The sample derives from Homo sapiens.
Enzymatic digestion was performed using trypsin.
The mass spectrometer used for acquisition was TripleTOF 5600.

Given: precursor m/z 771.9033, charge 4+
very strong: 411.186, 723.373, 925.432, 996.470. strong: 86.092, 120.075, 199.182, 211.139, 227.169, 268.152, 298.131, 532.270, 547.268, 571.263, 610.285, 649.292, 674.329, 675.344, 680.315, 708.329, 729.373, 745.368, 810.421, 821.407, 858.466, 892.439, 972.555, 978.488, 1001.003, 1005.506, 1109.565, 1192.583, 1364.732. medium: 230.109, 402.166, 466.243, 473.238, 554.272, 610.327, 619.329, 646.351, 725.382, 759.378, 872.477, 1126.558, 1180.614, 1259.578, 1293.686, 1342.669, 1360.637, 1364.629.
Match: LIAPAVC[+57.0215]FVIPPTDPEALALADSLGSQYR (90%)
Mods: carbamidomethylation on C7
Precursor error: -5.2 ppm
Explained intensity: 31%
Bonds covered: 12 of 28
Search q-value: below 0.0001
Organism: Homo sapiens
Precursor neutral mass: 3083.584 Da
Marked peaks: 199.182 = a2; 466.243 = y3; 610.285 = y5; 723.373 = y6; 810.421 = y7; 872.477 = b8; 925.432 = y8; 996.470 = y9; 1001.003 = y19^2; 1109.565 = y10; 1180.614 = y11; 1293.686 = y12; 1364.732 = y13